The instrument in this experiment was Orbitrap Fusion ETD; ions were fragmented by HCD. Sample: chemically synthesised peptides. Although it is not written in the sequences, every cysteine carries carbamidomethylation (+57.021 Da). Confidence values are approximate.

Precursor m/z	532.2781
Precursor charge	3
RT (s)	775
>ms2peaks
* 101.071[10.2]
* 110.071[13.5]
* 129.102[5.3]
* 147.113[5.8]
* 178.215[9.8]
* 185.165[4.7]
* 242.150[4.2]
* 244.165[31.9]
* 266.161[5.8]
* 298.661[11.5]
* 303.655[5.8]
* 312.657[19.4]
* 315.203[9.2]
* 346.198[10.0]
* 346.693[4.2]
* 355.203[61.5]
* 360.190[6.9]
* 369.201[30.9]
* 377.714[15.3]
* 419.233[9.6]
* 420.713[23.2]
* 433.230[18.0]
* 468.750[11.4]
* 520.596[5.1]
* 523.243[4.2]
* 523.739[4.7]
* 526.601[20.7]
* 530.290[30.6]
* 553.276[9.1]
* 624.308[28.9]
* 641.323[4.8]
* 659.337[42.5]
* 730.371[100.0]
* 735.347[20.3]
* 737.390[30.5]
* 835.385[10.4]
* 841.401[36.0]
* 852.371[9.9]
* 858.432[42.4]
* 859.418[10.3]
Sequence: HKTGEALQAESQAPK
Est. probability: 99%
Modified residues: none
Formula: C67H111N21O24
Cleavages seen: 10 of 14
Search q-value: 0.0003
Observed mass: 1593.812 Da
Specificity: one end was not made by the enzyme
Residues the ladder does not order: H1-K2, T3-E5, S11-Q12
Assignments: 730.371 is y(7); 659.337 is y(6); 858.432 is y(8); 841.401 is y(8)-NH3; 244.165 is y(2); 369.201 is b(7)++; 530.290 is y(5); 737.390 is b(7); 624.308 is b(6); 420.713 is y(8)-H2O++; 526.601 is prec-NH3+++; 312.657 is b(6)++; 433.230 is b(8)++; 110.071 is H immonium; 468.750 is b(9)++; 101.071 is Q immonium; 315.203 is y(3); 553.276 is b(5); 360.190 is b(7)-H2O++; 266.161 is b(2); 147.113 is y(1); 303.655 is b(6)-H2O++; 129.102 is y(1)-H2O; 641.323 is y(6)-H2O; 242.150 is int(LQ)